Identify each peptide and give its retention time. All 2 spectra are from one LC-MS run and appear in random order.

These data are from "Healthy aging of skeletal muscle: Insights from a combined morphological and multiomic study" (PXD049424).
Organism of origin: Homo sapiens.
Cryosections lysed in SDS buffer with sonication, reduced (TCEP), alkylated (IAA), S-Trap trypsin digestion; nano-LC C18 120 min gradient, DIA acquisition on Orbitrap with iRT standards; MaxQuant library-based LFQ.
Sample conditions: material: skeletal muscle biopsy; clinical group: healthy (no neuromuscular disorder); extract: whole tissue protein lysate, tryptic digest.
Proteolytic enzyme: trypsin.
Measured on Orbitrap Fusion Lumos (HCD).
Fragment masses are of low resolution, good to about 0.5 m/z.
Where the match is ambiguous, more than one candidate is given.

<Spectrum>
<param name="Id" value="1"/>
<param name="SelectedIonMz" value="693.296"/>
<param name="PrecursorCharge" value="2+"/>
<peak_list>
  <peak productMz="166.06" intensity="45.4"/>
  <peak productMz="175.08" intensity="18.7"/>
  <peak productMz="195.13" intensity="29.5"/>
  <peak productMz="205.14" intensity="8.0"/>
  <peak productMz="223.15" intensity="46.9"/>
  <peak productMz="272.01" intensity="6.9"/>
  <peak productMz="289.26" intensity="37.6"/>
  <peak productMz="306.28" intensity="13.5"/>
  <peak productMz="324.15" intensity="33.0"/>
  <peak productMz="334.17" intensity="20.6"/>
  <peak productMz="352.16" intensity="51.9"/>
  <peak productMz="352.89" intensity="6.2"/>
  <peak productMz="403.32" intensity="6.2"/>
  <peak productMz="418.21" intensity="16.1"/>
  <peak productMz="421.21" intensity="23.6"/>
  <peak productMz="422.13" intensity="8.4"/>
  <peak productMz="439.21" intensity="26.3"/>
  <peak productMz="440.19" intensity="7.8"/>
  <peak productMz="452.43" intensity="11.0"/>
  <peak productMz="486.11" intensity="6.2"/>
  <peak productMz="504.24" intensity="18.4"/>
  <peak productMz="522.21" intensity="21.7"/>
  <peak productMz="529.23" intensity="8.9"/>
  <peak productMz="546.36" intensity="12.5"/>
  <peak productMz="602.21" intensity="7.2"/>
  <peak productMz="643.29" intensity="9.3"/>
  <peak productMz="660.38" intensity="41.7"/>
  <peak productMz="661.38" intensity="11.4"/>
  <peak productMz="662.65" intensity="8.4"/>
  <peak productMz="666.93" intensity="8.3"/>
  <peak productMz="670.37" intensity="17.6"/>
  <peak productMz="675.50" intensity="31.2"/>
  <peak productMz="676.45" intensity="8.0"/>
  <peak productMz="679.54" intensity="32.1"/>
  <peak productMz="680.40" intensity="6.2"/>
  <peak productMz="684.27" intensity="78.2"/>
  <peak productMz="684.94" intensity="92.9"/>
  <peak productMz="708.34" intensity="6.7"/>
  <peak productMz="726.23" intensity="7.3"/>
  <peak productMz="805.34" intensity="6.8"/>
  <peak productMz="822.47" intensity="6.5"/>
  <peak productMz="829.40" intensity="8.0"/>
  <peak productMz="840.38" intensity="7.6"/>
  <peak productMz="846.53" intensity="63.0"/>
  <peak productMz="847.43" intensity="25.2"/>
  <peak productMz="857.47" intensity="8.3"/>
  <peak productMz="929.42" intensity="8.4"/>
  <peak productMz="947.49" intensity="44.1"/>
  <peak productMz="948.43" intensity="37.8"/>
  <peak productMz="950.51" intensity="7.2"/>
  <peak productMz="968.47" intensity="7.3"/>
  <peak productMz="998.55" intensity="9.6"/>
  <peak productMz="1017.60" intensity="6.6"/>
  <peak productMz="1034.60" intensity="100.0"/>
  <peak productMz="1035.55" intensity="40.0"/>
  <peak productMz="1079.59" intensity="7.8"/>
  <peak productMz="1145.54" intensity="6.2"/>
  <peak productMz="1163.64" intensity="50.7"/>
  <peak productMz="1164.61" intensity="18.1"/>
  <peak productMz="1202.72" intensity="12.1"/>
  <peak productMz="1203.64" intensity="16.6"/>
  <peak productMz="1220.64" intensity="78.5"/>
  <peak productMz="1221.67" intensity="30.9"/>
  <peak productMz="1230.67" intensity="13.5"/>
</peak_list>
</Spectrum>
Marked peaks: y1 175.08, y2 289.26, y3 418.21, y4 546.36, y5 660.38, y6 846.53, y7 947.49, y8 1034.60, y9 1163.64, y10 1220.64, b1 166.06, b2 223.15, b3 352.16, b4 439.21, b6 726.23, b7 840.38, b8 968.47, y4-NH3 529.23, y5-NH3 643.29, y6-NH3 829.40, y7-H2O 929.42, y8-NH3 1017.60, y9-H2O 1145.54, y10-NH3 1203.64, b2-H2O 205.14, b3-H2O 334.17, b4-H2O 421.21, b5-H2O 522.21, b6-H2O 708.34, b7-H2O 822.47, b8-H2O 950.51, b9-H2O 1079.59, a2 195.13, a3 324.15, prec-H2O++ 684.27, b4-H2O 13C 422.13, b4 13C 440.19, y5 13C 661.38, y6 13C 847.43, y8 13C 1035.55, y9 13C 1164.61, y10 13C 1221.67
Call: (+27.99)-HGESTWNQENR
Match confidence: 0.90
Runners-up: none
Retention time: 9.7 min

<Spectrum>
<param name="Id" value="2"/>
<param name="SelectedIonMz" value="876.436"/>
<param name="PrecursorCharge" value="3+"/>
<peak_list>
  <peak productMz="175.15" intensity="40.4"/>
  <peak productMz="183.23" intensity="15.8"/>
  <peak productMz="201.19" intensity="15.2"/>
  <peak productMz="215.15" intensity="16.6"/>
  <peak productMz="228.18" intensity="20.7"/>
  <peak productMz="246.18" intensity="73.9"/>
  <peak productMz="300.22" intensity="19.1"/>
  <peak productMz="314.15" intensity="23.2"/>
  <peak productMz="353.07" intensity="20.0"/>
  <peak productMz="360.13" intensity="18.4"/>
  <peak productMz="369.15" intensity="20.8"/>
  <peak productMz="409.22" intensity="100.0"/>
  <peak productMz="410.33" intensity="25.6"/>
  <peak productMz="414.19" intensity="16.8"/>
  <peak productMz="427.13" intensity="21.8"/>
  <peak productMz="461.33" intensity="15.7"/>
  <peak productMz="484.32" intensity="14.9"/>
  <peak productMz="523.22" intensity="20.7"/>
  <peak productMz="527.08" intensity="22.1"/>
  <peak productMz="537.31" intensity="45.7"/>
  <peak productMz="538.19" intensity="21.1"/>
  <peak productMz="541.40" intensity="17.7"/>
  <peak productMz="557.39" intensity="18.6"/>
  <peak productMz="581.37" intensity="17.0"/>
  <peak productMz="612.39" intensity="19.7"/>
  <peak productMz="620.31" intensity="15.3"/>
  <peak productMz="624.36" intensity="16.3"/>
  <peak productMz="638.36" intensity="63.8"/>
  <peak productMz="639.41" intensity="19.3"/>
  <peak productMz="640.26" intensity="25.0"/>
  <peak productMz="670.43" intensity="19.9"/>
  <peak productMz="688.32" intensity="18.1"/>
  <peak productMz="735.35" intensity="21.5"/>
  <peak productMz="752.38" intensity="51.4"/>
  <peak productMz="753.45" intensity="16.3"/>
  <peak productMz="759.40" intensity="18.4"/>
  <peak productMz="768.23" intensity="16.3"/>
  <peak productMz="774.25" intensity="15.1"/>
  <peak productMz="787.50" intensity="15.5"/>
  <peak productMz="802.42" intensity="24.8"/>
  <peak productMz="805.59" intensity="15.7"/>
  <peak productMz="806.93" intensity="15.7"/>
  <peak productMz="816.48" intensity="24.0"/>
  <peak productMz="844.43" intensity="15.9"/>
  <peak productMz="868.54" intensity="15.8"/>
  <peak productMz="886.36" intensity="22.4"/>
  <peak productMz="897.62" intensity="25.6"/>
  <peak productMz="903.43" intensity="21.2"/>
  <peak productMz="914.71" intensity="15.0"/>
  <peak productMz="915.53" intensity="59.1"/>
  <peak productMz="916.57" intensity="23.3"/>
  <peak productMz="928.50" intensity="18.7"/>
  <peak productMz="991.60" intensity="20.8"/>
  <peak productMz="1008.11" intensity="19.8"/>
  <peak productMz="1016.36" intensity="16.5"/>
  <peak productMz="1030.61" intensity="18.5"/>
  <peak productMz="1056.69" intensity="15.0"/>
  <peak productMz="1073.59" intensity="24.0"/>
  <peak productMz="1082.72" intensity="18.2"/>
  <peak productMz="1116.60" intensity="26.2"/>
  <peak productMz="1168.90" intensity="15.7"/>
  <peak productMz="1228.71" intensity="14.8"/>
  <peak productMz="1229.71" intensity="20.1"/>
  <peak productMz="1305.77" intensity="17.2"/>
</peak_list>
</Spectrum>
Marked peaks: y1 175.15, y2 246.18, y3 409.22, y4 537.31, y5 638.36, y6 752.38, y7 903.43, y8 1016.36, y9 1073.59, y11 1229.71, b3 300.22, b7 688.32, b8 816.48, b9 915.53, b12 1228.71, y2-H2O 228.18, y5-H2O 620.31, y6-NH3 735.35, y7-NH3 886.36, b6-H2O 557.39, b7-H2O 670.43, a2 215.15, y3 13C 410.33, y4 13C 538.19, y5 13C 639.41, y6 13C 753.45, b9 13C 916.57
Call: ELGAFGLQVPSELGGVGLC(+47.98)NTQYAR
Match confidence: 0.90
Runners-up: none
Retention time: 98.3 min